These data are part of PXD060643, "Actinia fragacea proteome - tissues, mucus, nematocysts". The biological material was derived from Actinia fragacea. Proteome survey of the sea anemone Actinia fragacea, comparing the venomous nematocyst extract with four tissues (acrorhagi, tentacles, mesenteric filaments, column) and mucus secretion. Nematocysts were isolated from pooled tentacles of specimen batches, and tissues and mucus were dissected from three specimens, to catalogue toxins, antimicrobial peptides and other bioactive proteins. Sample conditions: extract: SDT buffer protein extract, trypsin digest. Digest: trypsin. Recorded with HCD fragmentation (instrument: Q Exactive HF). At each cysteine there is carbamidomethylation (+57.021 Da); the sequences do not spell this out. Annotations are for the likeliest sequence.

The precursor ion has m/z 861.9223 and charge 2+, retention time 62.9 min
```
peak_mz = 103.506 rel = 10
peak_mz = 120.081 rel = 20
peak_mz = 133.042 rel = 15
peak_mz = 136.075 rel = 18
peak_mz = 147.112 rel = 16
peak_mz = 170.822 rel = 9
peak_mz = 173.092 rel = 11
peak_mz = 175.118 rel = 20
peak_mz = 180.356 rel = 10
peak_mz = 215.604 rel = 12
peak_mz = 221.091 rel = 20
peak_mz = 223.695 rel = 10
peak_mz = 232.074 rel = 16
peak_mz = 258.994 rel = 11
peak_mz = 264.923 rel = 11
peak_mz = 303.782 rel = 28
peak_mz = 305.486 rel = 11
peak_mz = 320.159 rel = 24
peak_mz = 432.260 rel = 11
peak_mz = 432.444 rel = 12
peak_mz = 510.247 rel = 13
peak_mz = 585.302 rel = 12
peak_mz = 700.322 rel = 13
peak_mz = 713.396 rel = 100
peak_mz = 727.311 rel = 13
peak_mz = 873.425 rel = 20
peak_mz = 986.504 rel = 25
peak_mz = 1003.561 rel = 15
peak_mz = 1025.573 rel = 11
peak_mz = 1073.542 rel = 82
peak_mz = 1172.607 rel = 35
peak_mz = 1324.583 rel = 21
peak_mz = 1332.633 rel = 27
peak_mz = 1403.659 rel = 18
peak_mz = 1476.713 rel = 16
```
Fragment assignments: 147.112 [y1 +K], 432.260 [y3 +WV], 713.396 [y6 +PPS], 873.425 [y7 +C], 986.504 [y8 +L], 1073.542 [y9 +S], 1172.607 [y10 +V], 1332.633 [y11 +C], 1403.659 [y12 +A], 221.091 [b2 +YG], 320.159 [b3 +V], 232.074 [AC internal], 133.042 [C(cam) immonium], 136.075 [Y immonium]
Candidates, best first:
  YGVACVSLCPPSWVK 99%
Mods: only the fixed ones
Calculated monoisotopic mass: 1721.8269 Da
Matched intensity: 59%
Bonds covered: 10 of 14
Order not shown by the fragments: Y1-G2, P10-S12, W13-V14